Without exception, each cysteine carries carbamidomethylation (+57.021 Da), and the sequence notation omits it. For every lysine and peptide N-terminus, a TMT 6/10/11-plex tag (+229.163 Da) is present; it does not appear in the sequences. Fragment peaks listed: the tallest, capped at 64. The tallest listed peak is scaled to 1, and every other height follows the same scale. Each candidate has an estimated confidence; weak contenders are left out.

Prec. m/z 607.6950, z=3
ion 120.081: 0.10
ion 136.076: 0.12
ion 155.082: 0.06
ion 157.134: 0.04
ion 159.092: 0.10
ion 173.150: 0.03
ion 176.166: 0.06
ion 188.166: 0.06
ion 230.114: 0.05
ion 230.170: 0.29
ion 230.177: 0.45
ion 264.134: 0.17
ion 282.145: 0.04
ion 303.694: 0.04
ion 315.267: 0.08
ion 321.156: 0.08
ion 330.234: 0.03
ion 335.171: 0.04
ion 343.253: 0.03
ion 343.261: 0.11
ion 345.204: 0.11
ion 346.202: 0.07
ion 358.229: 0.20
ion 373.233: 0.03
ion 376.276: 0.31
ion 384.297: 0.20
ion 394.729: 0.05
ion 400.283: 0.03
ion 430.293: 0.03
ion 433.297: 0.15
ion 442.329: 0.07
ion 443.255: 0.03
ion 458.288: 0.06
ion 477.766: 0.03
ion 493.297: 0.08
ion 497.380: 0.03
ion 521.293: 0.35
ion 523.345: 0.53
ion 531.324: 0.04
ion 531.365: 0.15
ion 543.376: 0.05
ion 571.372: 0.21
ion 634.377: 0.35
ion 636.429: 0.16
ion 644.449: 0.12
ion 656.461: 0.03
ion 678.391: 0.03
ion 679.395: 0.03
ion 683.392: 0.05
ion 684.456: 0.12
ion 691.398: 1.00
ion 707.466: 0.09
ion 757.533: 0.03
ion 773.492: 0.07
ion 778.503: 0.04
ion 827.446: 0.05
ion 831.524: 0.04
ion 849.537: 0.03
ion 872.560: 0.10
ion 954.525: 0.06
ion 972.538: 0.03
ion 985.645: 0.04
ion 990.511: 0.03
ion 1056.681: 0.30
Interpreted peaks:
| m/z | ion |
|---|---|
| 376.276 | y_1 |
| 523.345 | y_2 |
| 636.429 | y_3 |
| 707.466 | y_4 |
| 778.503 | y_5 |
| 849.537 | y_6 |
| 358.229 | b_1 |
| 521.293 | b_2 |
| 634.377 | b_3 |
| 691.398 | b_4 |
| 972.538 | b_7 |
| 954.525 | b_7-18 |
| 330.234 | a_1 |
| 493.297 | a_2 |
| 155.082 | int(GP) |
| 230.114 | int(SAA) |
| 264.134 | int(PPS-18) |
| 282.145 | int(PPS) |
| 120.081 | imm F |
| 136.076 | imm Y |
| 230.170 | intact tag |
Suggested sequence: QYIGPPSAAAIFK
How sure: 99%
Modified residues: only the fixed ones | Chemical formula: C81[13C]8H139N17[15N]2O21 | Theoretical neutral mass: 1820.0602 Da | Precursor mass error: +1.6 ppm | Bonds covered: 10 of 12 | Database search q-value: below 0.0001 | Species: Homo sapiens | Measured neutral mass: 1820.063 Da

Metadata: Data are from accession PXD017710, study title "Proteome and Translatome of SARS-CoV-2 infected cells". Sample origin: Homo sapiens. Sample conditions: run type: fraction series; material: cells; fraction: 7. The proteins were cleaved with trypsin. Instrument used: Q Exactive HF. Fragmentation used: HCD.